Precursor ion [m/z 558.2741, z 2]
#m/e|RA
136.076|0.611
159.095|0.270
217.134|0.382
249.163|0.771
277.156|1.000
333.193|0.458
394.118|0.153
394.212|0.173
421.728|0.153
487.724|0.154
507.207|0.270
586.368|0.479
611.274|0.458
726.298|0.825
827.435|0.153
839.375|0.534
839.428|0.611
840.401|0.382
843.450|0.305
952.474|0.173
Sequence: YIIDYDWK
Match confidence: 99%
Cleavages seen: 5 of 7
Observed mass: 1114.534 Da
Order taken from the database: Y5-D6, W7-K8
Annotated peaks: immonium Y = 136.076; a2 = 249.163; b2 = 277.156; y2 = 333.193; int. IDYD = 507.207; y4 = 611.274; y5 = 726.298; y7 = 952.474

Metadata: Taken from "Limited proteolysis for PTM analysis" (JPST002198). Enzyme: trypsin. Instrument = TripleTOF 5600.